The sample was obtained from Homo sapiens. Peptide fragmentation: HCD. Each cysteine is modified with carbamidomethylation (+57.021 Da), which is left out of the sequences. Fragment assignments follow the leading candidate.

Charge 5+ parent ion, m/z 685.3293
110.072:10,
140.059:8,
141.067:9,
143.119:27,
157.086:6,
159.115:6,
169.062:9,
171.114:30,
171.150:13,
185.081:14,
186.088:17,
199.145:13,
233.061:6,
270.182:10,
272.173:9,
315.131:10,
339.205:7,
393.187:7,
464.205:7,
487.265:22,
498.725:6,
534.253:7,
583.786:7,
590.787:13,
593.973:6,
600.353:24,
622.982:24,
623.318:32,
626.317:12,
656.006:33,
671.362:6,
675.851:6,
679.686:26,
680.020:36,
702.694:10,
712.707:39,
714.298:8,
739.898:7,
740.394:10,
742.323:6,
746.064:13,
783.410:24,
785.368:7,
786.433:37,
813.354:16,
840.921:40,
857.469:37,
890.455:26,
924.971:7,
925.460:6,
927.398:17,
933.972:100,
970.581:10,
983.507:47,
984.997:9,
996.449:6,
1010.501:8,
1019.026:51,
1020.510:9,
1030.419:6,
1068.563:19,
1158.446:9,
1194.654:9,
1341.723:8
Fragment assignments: y2 +PR (272.173), y4 +NT (487.265), y5 +I (600.353), y6 +W (786.433), y7 +A (857.469), y10 +SHL (1194.654), y11 +F (1341.723), y11++ (671.362), y12++ +H (739.898), y13++ +S (783.410), y14++ +D (840.921), y15++ +V (890.455), y15+++ (593.973), y16++ +S (933.972), y16+++ (622.982), y17++ +V (983.507), y17+++ (656.006), y18++ +A (1019.026), y18+++ (679.686), y19++ +V (1068.563), y19+++ (712.707), y16-H2O++ (924.971), y16-NH3++ (925.460), b14-H2O++ (813.354), internal VA-CO (143.119), internal VA (171.114), internal VV-CO (171.150), internal VV (199.145), internal VVA (270.182), immonium H (110.072), y16+++ isotope (623.318), y18+++ isotope (680.020), y12++ isotope (740.394)
Candidates, best first:
- [Carbamyl]-NEFHDVNCEVVAVSVDSHFSHLAWINTPR	very high, 99%
Modifications: carbamylation on the N-terminus; Chemical formula: C150H220N44O47S; Calculated monoisotopic mass: 3421.5898 Da; Precursor mass error: +5.9 ppm; Intensity explained: 75%; Bond coverage: 15 of 28; Observed mass: 3421.610 Da